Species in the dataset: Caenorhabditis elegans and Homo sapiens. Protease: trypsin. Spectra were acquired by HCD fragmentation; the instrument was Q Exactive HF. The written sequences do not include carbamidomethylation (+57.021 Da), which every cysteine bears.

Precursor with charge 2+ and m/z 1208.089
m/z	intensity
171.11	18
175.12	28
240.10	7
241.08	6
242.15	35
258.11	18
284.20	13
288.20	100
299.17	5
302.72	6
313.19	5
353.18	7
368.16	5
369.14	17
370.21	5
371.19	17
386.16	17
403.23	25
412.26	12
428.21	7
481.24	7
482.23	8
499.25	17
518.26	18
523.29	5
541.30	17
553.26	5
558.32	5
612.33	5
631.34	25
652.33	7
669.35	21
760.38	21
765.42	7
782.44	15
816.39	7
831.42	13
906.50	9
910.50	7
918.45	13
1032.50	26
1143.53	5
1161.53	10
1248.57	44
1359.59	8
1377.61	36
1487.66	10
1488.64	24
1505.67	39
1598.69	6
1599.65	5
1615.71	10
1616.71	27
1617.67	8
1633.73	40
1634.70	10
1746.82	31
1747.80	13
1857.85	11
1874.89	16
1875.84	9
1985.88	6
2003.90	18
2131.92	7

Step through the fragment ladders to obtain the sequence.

Precursor m/z 1208.089 at 2+ works out to 2414.163 Da neutral mass.

y ladder from the C-terminus, baseline water + proton = 19.018:
y1 175.12: +156.10 = R
y2 288.20: +113.08 = L/I
y3 403.23: +115.03 = D
y4 518.26: +115.03 = D
y5 631.34: +113.08 = L/I
y6 760.38: +129.04 = E
y7 831.42: +71.04 = A
y8 918.45: +87.03 = S
y9 1032.50: +114.05 = N
y10 1161.53: +129.03 = E
y11 1248.57: +87.04 = S
y12 1377.61: +129.04 = E
y13 1505.67: +128.06 = Q
y14 1633.73: +128.06 = Q
y15 1746.82: +113.09 = L/I
y16 1874.89: +128.07 = Q
From the last y ion to the intact peptide (MH+): 540.28 = a stretch of undetermined residues

b ladder as read from the N-terminus, with a proton (1.007) as the base:
b2 171.11: +170.10 = tentatively A + V, or G + L/I, order unknown
b3 284.20: +113.09 = L/I
b4 412.26: +128.06 = Q
b5 541.30: +129.04 = E
b6 669.35: +128.05 = Q
b7 782.44: +113.09 = L/I
b8 910.50: +128.06 = Q

Partial sequence: [170.10 Da]LQEQLQQESENSAELDDLR. L = Leu or Ile.

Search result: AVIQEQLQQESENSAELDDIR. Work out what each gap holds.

170.10 = AV (calculated 170.106)
The whole peptide comes to 2414.156 Da, against 2414.163 measured.

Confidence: 0.99
Labelled peaks:
* 171.11 = b2
* 175.12 = y1
* 240.10 = internal QE-H2O
* 242.15 = internal IQ
* 258.11 = internal QE
* 284.20 = b3
* 288.20 = y2
* 353.18 = internal IQE-H2O
* 368.16 = internal QEQ-H2O
* 370.21 = internal QLQ
* 371.19 = internal IQE
* 386.16 = internal QEQ
* 403.23 = y3
* 412.26 = b4
* 499.25 = internal IQEQ
* 518.26 = y4
* 523.29 = b5-H2O
* 541.30 = b5
* 631.34 = y5
* 652.33 = b6-NH3
* 669.35 = b6
* 760.38 = y6
* 765.42 = b7-NH3
* 782.44 = b7
* 831.42 = y7
* 910.50 = b8
* 918.45 = y8
* 1032.50 = y9
* 1143.53 = y10-H2O
* 1161.53 = y10
* 1248.57 = y11
* 1359.59 = y12-H2O
* 1377.61 = y12
* 1487.66 = y13-H2O
* 1488.64 = y13-NH3
* 1505.67 = y13
* 1615.71 = y14-H2O
* 1616.71 = y14-NH3
* 1633.73 = y14
* 1746.82 = y15
* 1857.85 = y16-NH3
* 1874.89 = y16
* 1985.88 = y17-H2O
* 2003.90 = y17